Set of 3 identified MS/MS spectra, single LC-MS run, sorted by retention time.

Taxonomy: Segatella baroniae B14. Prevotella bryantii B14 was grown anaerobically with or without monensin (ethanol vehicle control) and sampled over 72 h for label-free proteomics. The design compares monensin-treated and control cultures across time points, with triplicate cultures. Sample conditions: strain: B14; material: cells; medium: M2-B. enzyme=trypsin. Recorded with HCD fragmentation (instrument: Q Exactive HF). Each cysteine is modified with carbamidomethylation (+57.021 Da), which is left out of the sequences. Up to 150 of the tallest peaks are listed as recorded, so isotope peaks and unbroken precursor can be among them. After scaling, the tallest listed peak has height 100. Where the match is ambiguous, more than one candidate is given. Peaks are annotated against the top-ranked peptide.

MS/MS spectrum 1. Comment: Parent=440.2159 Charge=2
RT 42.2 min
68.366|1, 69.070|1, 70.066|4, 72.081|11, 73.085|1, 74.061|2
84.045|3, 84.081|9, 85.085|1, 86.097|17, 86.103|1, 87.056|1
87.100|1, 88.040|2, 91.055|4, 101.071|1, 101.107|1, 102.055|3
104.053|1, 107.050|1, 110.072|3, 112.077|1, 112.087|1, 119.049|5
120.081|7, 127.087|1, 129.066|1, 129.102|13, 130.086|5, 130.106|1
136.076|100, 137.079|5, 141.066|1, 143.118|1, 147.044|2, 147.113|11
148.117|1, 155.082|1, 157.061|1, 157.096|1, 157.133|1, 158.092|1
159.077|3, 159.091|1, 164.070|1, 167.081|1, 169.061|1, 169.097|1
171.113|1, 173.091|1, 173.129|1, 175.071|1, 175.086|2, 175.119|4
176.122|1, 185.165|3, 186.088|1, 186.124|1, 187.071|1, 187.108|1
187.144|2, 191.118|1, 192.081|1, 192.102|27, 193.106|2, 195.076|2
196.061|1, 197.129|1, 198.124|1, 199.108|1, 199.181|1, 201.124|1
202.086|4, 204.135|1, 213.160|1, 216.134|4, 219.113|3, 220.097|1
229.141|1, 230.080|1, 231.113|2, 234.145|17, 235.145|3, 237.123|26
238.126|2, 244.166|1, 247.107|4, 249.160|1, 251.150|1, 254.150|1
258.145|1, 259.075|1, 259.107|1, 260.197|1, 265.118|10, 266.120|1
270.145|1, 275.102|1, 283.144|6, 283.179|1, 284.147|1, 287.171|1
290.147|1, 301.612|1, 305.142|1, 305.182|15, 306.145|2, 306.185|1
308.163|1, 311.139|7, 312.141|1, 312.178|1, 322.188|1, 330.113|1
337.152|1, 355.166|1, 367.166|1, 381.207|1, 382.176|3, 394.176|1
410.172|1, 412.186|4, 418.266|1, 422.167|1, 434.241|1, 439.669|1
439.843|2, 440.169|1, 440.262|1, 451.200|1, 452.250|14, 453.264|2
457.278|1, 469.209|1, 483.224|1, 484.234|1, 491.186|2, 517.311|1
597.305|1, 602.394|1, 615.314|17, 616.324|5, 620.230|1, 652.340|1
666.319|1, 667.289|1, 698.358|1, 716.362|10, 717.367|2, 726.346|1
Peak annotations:
m/z 147.113: y1
m/z 234.145: y2
m/z 305.182: y3
m/z 452.250: y4
m/z 615.314: y5
m/z 308.163: y5^2
m/z 716.362: y6
m/z 265.118: b2
m/z 129.102: y1-H2O
m/z 130.086: y1-NH3
m/z 216.134: y2-H2O
m/z 287.171: y3-H2O
m/z 434.241: y4-H2O
m/z 597.305: y5-H2O
m/z 247.107: b2-H2O
m/z 410.172: b3-H2O
m/z 237.123: a2
m/z 141.066: AS-H2O internal
m/z 159.077: AS internal
m/z 191.118: FA-CO internal
m/z 219.113: FA internal
m/z 283.144: YF-CO internal
m/z 306.145: FAS internal
m/z 311.139: YF internal
m/z 382.176: YFA internal
m/z 394.176: TYF-H2O internal
m/z 412.186: TYF internal
m/z 469.209: YFAS internal
m/z 483.224: TYFA internal
m/z 74.061: Imm-T
m/z 84.081: Imm-K-NH3
m/z 101.107: Imm-K
m/z 120.081: Imm-F
m/z 136.076: Imm-Y
m/z 85.085: Imm-K-NH3 M+1
m/z 130.106: y1-H2O M+1
m/z 137.079: Imm-Y M+1
m/z 148.117: y1 M+1
m/z 238.126: a2 M+1
m/z 266.120: b2 M+1
m/z 284.147: YF-CO internal M+1
m/z 306.185: y3 M+1
m/z 312.141: YF internal M+1
m/z 717.367: y6 M+1
First choice: YTYFASK, high, 99%
PTMs: none; Intensity explained: 64%; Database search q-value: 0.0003; Observed mass: 878.417 Da

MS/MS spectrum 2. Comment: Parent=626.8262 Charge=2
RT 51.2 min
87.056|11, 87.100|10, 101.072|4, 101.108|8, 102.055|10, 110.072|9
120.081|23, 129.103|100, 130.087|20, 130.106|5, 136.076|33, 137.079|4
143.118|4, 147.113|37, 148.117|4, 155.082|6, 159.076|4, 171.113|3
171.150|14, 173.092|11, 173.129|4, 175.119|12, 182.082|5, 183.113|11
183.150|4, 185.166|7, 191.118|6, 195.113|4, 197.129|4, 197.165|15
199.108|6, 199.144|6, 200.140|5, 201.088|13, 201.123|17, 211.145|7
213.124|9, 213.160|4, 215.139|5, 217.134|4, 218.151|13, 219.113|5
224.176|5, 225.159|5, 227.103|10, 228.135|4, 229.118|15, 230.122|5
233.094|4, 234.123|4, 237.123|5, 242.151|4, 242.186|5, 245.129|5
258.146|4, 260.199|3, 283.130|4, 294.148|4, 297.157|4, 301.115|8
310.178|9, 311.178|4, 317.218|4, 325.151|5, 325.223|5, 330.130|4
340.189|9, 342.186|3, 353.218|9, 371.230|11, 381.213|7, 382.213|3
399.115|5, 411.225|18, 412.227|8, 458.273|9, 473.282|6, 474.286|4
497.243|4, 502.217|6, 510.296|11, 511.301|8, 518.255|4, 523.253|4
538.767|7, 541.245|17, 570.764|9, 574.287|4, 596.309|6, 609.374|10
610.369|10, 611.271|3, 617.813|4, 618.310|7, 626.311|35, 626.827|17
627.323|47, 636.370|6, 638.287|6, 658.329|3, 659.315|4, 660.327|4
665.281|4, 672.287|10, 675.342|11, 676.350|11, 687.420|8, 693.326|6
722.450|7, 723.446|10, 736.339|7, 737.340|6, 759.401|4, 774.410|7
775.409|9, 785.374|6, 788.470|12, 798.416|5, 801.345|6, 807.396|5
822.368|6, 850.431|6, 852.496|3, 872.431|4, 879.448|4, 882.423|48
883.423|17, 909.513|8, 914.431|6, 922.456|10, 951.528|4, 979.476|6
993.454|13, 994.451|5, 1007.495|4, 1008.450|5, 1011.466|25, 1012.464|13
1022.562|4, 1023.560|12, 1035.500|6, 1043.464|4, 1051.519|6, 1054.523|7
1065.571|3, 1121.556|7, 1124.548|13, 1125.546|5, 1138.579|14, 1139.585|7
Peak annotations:
m/z 147.113: y1
m/z 218.151: y2
m/z 381.213: y3
m/z 541.245: y4
m/z 672.287: y5
m/z 785.374: y6
m/z 882.423: y7
m/z 1011.466: y8
m/z 1124.548: y9
m/z 242.186: b2
m/z 371.230: b3
m/z 872.431: b7
m/z 1035.500: b8
m/z 518.255: b8^2
m/z 129.103: y1-H2O
m/z 130.087: y1-NH3
m/z 200.140: y2-H2O
m/z 201.123: y2-NH3
m/z 993.454: y8-H2O
m/z 224.176: b2-H2O
m/z 225.159: b2-NH3
m/z 353.218: b3-H2O
m/z 101.108: a1
m/z 618.310: parent-NH3^2
m/z 626.827: parent^2
m/z 342.186: PLM internal
m/z 502.217: PLMC internal
m/z 665.281: PLMCY internal
m/z 102.055: Imm-E
m/z 136.076: Imm-Y
m/z 130.106: y1-H2O M+1
m/z 137.079: Imm-Y M+1
m/z 148.117: y1 M+1
m/z 382.213: y3 M+1
m/z 883.423: y7 M+1
m/z 994.451: y8-H2O M+1
m/z 1012.464: y8 M+1
m/z 1125.546: y9 M+1
First choice: KIEPLMCYAK, high, 99%
PTMs: only the fixed ones; Intensity explained: 39%; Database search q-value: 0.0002; Observed mass: 1251.638 Da
Probably mixed in: LPEIYDASAM[+15.9949]K, charge 2, m/z 627.31; its peaks: b2 211.145, y2 294.148, b3 340.189, y5 523.253, y6 638.287, y7 801.345, y8 914.431

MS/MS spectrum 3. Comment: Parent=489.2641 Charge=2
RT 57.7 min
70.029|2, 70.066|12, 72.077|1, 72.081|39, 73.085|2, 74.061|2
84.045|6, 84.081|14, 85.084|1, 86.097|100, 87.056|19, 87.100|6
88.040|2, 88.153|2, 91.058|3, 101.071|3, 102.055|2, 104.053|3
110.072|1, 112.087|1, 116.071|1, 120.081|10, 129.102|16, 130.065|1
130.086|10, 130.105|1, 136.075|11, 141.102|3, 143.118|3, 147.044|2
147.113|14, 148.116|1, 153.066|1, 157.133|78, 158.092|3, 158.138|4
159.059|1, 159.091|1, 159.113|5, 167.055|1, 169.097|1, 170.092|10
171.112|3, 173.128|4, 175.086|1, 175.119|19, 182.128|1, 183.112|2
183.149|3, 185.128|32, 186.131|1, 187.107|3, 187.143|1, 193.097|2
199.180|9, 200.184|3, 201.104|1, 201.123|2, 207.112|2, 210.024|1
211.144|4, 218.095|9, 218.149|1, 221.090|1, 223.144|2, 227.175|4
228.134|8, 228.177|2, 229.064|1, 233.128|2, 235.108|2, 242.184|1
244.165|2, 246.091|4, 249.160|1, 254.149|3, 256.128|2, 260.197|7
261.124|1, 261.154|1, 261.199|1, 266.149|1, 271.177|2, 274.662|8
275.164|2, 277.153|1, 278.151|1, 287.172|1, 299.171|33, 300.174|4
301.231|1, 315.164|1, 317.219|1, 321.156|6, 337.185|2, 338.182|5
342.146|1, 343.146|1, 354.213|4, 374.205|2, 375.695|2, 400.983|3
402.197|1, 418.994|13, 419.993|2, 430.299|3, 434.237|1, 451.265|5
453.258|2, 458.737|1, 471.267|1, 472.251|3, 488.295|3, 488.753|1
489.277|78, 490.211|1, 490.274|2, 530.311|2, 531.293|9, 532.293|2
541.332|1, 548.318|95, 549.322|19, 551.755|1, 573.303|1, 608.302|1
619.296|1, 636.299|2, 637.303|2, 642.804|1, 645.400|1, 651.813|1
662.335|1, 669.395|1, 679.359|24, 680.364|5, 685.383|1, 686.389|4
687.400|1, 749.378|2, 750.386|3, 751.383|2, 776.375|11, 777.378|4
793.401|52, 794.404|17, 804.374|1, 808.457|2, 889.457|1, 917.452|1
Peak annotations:
m/z 175.119: y1
m/z 338.182: y2
m/z 451.265: y3
m/z 548.318: y4
m/z 274.662: y4^2
m/z 679.359: y5
m/z 793.401: y6
m/z 185.128: b2
m/z 299.171: b3
m/z 158.092: y1-NH3
m/z 321.156: y2-NH3
m/z 434.237: y3-NH3
m/z 530.311: y4-H2O
m/z 531.293: y4-NH3
m/z 266.149: y4-NH3^2
m/z 662.335: y5-NH3
m/z 776.375: y6-NH3
m/z 889.457: y7-NH3
m/z 157.133: a2
m/z 271.177: a3
m/z 183.149: PL-CO internal
m/z 211.144: PL internal
m/z 218.095: NM-CO internal
m/z 228.134: LN internal
m/z 246.091: NM internal
m/z 249.160: LY-CO internal
m/z 277.153: LY internal
m/z 343.146: NMP internal
m/z 374.205: PLY internal
m/z 70.066: Imm-P
m/z 86.097: Imm-L/I
m/z 87.056: Imm-N
m/z 104.053: Imm-M
m/z 112.087: Imm-R-NH3
m/z 136.075: Imm-Y
m/z 87.100: Imm-L/I M+1
m/z 158.138: a2 M+1
m/z 186.131: b2 M+1
m/z 275.164: y4^2 M+1
m/z 300.174: b3 M+1
m/z 532.293: y4-NH3 M+1
m/z 549.322: y4 M+1
m/z 680.364: y5 M+1
m/z 777.378: y6-NH3 M+1
m/z 794.404: y6 M+1
First choice: ALNMPLYR, high, 99%
PTMs: none; Intensity explained: 61%; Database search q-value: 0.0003; Observed mass: 976.514 Da